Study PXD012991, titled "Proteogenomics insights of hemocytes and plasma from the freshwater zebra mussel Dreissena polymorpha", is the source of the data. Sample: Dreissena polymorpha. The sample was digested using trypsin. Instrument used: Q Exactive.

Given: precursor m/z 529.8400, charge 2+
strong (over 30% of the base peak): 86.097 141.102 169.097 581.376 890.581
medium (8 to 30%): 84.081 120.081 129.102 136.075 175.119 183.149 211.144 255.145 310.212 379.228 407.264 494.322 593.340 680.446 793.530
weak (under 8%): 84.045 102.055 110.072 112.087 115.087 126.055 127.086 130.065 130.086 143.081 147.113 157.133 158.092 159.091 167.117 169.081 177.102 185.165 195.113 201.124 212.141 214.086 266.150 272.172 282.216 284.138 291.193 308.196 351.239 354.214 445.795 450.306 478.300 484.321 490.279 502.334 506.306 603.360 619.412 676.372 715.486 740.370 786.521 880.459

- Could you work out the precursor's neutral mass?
  1057.665 Da [(m/z − 1.00728) × 2].

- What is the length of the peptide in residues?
  Length: 10 residues.

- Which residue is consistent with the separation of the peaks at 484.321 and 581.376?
  The difference is 97.055, which corresponds to proline (P), residue mass 97.053.

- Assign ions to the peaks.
  175.119 is y1 +R | 272.172 is y2 +P | 484.321 is y4 +LV | 581.376 is y5 +P | 291.193 is y5 2+ | 680.446 is y6 +V | 793.530 is y7 +L | 890.581 is y8 +P | 445.795 is y8 2+ | 494.322 is y9 2+ +P | 169.097 is b2 +AP | 266.150 is b3 +P | 478.300 is b5 +LV | 158.092 is y1-NH3 | 255.145 is y2-NH3 | 354.214 is y3-NH3 | 141.102 is a2 | 450.306 is a5 | 167.117 is internal PP-CO | 183.149 is internal PL-CO | 195.113 is internal PP | 211.144 is internal PL | 308.196 is internal PPL | 310.212 is internal PLV | 407.264 is internal PPLV | 86.097 is imm. L/I | 112.087 is imm. R-NH3

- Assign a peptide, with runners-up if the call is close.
  APPLVPLVPR
Assignment confidence: 99%

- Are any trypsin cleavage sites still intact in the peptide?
  Zero missed sites.

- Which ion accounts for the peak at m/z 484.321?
  m/z 484.321 = y4; the last 4 residues (LVPR), charge 1+.

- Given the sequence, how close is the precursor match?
  The theoretical m/z is 529.8397, which gives an error of +0.6 ppm.

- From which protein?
  C1q domain-containing protein (DPMN_188223, A0A9D4DQW6), residues 60 to 69 (shared; other genes: 1).